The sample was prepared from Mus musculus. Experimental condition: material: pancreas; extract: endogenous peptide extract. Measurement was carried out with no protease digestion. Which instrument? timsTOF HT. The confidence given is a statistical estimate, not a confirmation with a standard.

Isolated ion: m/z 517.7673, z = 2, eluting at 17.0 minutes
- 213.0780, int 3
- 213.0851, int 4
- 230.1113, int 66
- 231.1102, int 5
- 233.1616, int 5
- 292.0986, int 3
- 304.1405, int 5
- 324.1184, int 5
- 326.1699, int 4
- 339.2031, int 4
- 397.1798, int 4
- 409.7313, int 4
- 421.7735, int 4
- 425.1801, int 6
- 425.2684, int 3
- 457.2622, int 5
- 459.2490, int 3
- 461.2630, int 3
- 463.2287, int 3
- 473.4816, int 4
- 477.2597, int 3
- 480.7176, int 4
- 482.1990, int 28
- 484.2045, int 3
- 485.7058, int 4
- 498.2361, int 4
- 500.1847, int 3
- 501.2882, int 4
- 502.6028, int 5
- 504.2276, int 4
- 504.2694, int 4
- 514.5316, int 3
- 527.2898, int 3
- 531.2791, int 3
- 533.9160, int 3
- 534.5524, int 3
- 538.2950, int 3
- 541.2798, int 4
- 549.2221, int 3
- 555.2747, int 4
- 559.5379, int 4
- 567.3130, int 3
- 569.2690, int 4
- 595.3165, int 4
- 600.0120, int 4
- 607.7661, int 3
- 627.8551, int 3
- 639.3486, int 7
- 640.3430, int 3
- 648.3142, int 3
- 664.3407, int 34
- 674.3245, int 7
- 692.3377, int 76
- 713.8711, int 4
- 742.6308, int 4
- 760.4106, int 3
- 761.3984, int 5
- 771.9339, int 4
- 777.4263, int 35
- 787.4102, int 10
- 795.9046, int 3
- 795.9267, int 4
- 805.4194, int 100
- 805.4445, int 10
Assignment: HTDAGPIIPN
P(correct): 90%
Modifications: none
Molecular formula: C45H71N13O15
Explained intensity: 65%
Cleavages seen: 4 of 9
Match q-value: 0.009
Taxon: Mus musculus
Order not fixed by the main ion series: H1-A4, P6-I7, P9-N10
Explained peaks: 230.11 = y2 +PN | 425.18 = b4 | 482.20 = b5 +G | 692.34 = b7 +PI | 805.42 = b8 +I | 213.09 = y2-NH3 | 326.17 = y3-NH3 | 674.32 = b7-H2O | 787.41 = b8-H2O | 397.18 = a4 | 664.34 = a7 | 777.43 = a8 | 339.20 = internal AGPI